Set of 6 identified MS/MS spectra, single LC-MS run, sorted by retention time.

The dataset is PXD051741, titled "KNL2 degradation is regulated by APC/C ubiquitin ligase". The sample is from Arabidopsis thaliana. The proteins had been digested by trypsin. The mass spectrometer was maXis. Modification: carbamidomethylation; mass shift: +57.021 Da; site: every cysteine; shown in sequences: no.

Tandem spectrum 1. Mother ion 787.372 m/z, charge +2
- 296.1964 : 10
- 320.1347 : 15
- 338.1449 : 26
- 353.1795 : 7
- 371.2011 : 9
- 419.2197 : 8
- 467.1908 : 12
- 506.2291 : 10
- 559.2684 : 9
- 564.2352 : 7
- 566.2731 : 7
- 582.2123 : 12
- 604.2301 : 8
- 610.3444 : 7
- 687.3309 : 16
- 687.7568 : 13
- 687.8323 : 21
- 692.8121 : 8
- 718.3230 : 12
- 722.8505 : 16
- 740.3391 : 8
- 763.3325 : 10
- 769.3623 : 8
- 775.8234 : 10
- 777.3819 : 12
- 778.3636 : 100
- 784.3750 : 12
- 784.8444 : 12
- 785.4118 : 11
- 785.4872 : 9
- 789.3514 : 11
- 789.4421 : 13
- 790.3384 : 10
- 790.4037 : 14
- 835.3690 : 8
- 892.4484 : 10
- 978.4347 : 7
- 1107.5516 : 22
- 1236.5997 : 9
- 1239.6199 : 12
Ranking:
  EAHEDSISTEASVAK 0.90
Elemental formula: C64H104N18O28
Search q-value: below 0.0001
Fragment ions: b(3)-H2O at 320.1347; b(3) at 338.1449; b(4) at 467.1908; b(5) at 582.2123; y(13) 2+ at 687.3309; y(13) 2+ isotope at 687.8323; y(14) 2+ at 722.8505; prec-H2O 2+ at 778.3636; y(11) at 1107.5516; y(12) at 1236.5997

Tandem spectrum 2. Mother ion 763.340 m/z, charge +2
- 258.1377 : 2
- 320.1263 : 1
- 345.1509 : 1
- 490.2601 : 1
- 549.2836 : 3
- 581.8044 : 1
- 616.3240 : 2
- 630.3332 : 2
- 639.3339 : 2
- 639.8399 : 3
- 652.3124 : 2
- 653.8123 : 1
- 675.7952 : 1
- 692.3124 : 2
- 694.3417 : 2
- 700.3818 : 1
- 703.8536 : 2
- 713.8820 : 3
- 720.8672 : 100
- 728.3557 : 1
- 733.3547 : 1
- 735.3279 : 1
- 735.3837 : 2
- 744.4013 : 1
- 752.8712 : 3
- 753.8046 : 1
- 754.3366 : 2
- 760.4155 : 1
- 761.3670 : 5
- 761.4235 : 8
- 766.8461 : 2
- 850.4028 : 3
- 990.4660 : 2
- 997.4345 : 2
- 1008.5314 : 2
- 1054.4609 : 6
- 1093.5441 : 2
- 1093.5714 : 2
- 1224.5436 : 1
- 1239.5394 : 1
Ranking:
  SAGAGQGM[Oxidation]DSVLM[Oxidation]GGR 0.90
Elemental formula: C58H100N20O24S2
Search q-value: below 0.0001
Fragment ions: y(5) at 549.2836; y(14)-NH3 2+ at 675.7952; y(7) at 735.3837; prec-H2O 2+ at 754.3366; y(8) at 850.4028; y(10)-CH4SO at 990.4660; y(9) at 997.4345; y(10) at 1054.4609; y(12) at 1239.5394

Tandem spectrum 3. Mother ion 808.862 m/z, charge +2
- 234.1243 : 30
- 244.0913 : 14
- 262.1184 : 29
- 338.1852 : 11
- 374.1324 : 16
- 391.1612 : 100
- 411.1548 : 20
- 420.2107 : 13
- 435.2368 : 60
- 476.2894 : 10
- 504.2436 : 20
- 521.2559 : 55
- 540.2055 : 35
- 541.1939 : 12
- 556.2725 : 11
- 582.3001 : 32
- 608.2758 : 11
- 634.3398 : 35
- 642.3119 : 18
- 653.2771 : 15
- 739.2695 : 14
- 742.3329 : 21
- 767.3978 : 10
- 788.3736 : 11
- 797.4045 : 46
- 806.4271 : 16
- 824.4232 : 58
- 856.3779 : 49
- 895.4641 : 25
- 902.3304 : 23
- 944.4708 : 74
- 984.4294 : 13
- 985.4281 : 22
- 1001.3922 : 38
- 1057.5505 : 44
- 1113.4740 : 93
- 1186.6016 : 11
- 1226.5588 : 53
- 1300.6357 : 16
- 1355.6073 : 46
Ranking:
  NFEIEQNCFPYR 0.99
Elemental formula: C72H101N19O22S
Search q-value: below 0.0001
Fragment ions: a(2) at 234.1243; b(2) at 262.1184; y(2) at 338.1852; b(3)-NH3 at 374.1324; b(3) at 391.1612; y(3) at 435.2368; b(4) at 504.2436; y(4) at 582.3001; y(5) at 742.3329; y(6) at 856.3779; y(7) at 984.4294; y(8) at 1113.4740; y(9) at 1226.5588; y(10) at 1355.6073
Likely also present: EGQNEIFYITGESK/2 at m/z 807.89, with y(4) at 420.2107; y(5) at 521.2559; y(6) at 634.3398; y(7) at 797.4045; y(8) at 944.4708; y(9) at 1057.5505; y(10) at 1186.6016; y(11) at 1300.6357

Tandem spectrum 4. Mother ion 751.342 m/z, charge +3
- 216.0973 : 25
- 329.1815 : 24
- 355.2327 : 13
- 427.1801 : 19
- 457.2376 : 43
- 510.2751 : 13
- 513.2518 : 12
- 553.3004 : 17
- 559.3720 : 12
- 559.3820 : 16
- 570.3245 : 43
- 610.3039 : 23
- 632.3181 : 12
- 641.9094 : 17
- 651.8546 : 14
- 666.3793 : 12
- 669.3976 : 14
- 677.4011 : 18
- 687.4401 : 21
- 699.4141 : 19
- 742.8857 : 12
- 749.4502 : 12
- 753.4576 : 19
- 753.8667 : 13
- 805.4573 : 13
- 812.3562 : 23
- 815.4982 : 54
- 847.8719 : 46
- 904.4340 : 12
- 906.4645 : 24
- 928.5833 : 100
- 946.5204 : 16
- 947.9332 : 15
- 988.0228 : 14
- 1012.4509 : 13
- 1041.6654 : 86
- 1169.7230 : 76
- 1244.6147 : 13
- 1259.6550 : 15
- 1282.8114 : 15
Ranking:
  DIESIAGEYDYASDLPHNSR 0.90
Elemental formula: C96H142N26O37
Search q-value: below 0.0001
Fragment ions: b(4)-H2O at 427.1801; y(4) at 513.2518; y(5) at 610.3039; y(14) 2+ at 812.3562; y(15) 2+ at 847.8719; y(17) 2+ at 947.9332; y(18) 2+ at 1012.4509

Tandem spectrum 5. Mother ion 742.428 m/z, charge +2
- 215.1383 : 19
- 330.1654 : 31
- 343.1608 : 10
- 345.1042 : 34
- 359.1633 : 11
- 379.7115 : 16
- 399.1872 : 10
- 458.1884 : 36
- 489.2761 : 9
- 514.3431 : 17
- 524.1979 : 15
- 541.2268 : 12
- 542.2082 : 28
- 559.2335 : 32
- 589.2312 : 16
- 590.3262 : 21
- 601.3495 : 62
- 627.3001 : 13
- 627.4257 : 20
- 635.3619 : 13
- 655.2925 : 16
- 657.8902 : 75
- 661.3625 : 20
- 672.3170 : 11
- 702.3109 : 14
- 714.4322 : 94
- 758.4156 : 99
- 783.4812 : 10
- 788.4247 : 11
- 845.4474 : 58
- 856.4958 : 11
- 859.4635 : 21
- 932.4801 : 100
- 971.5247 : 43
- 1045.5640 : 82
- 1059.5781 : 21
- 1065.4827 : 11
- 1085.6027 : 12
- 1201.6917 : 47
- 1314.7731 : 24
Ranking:
  TLPISLASDNLLAR 0.90
Elemental formula: C65H114N18O21
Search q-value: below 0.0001
Fragment ions: b(2) at 215.1383; y(12) 2+ at 635.3619; y(7) at 788.4247; y(8) at 859.4635; y(10) at 1059.5781

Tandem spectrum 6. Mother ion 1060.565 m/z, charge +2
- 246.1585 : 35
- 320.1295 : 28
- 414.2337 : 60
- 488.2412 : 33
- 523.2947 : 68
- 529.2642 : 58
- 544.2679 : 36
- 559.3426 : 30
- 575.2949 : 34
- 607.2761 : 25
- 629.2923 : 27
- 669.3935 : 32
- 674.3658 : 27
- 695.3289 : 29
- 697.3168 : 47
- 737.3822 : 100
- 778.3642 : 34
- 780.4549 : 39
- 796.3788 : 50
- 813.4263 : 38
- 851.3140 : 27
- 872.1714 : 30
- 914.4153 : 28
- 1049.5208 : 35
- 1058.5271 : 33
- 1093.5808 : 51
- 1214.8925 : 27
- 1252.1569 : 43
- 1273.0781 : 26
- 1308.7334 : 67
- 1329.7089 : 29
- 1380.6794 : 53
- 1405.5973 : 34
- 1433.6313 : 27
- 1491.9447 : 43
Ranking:
  SVNIDNAVTLSGVISQIFDK 0.90
Elemental formula: C93H154N24O32
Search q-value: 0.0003
Fragment ions: b(4) at 414.2337; b(5) at 529.2642; b(7)-NH3 at 697.3168; y(6) at 737.3822; b(8)-NH3 at 796.3788; b(8) at 813.4263; y(10) at 1093.5808